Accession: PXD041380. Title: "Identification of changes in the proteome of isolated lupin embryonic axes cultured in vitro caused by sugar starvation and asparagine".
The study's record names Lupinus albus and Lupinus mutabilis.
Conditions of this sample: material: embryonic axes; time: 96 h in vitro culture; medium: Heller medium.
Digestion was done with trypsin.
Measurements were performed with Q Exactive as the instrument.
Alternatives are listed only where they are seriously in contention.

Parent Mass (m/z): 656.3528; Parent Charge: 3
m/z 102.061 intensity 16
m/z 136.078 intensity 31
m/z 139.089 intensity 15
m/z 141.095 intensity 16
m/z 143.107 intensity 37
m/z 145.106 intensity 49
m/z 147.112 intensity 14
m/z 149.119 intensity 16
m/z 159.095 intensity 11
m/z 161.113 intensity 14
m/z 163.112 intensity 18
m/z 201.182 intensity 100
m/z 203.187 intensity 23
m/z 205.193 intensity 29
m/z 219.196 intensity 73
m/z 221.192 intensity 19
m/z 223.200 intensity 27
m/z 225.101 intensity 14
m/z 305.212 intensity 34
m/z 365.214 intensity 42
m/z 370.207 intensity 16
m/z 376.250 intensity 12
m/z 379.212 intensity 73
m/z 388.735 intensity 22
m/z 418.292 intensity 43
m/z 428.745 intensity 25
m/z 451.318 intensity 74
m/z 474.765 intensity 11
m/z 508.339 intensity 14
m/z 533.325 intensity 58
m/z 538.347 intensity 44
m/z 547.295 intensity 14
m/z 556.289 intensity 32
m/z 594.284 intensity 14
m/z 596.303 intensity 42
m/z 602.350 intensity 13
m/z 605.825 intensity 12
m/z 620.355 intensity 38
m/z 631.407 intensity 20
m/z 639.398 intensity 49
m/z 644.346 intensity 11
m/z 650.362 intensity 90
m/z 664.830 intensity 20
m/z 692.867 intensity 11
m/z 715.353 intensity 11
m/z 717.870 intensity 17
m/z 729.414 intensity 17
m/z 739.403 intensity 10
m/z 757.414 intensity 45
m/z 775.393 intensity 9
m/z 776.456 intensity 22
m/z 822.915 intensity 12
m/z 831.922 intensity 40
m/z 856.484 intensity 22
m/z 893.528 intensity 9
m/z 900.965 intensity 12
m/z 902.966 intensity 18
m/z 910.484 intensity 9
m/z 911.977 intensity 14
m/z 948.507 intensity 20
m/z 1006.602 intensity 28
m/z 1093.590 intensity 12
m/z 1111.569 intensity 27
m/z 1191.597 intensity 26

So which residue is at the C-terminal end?
K, that is, lysine.

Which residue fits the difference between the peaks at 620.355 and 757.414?
Gap 137.059: histidine (H), residue mass 137.059.

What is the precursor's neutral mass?
First m/z − 1.00728, then × 3: 1966.037 Da.

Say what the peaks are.
451.318 → y1 +K[iTRAQ8plex]
538.347 → y2 +S
639.398 → y3 +T
776.456 → y4 +H
388.735 → y4++
948.507 → y6 +GD
1111.569 → y7 +Y
556.289 → y7++
605.825 → y8++ +V
717.870 → y10++ +SH
418.292 → b1 +[iTRAQ8plex]-L
533.325 → b2 +D
620.355 → b3 +S
757.414 → b4 +H
379.212 → b4++
856.484 → b5 +V
428.745 → b5++
1191.597 → b8 +YGD
596.303 → b8++
664.830 → b9++ +H
715.353 → b10++ +T
602.350 → b3-H2O
739.403 → b4-H2O
370.207 → b4-H2O++
225.101 → internal SH
136.078 → Y immonium
305.212 → whole tag

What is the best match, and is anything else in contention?
[iTRAQ8plex]-LDSHVYGDHTSK[iTRAQ8plex]
Confidence: almost certain

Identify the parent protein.
Lipoxygenase (Lalb_Chr22g0351931, A0A6A4NE44, Lupinus albus), residues 392 to 403.

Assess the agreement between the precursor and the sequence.
Since the calculated m/z is 656.3529, the error works out to -0.2 ppm.

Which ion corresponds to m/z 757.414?
m/z 757.414 represents b4, namely the first 4 residues (LDSH), charge 1+.